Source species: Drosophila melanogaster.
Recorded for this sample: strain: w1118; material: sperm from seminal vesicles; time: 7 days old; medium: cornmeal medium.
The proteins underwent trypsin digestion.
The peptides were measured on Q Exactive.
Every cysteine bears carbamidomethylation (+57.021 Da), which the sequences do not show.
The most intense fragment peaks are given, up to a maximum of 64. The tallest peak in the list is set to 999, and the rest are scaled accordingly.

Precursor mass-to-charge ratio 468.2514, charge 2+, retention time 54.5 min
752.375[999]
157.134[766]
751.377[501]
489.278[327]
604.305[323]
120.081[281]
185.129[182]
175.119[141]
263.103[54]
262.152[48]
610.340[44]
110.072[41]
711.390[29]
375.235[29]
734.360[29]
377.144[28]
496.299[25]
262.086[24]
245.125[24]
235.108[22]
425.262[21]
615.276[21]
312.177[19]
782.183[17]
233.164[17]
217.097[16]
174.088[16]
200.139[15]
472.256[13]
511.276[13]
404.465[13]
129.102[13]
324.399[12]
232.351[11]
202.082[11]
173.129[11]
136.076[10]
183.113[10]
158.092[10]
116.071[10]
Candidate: AIFDNISR
Match confidence: very strong, 99%
Formula: C41H66N12O13
Calculated mass: 934.4872 Da
Error: +1.1 ppm
Explained intensity: 66%
Source protein: Dynein heavy chain at 16F (Dhc16F, Q9VWZ3)
Location: 3288-3295
Protein's organism: Drosophila melanogaster
Order not shown by the fragments: A1-I2
Annotation: 120.08: Imm-F, 157.13: a2, 158.09: y1-NH3, 175.12: y1, 185.13: b2, 235.11: int. FD-CO, 245.13: y2-NH3, 262.15: y2, 263.10: int. FD, 375.24: y3, 377.14: int. FDN, 472.26: y4-NH3, 489.28: y4, 604.31: y5, 751.38: y6
Probable second peptide in the scan: NSLNM(+15.99)LTNALHR (3+), giving 202.08: b2, 312.18: y2, 425.26: y3, 496.30: y4, 610.34: y5, 711.39: y6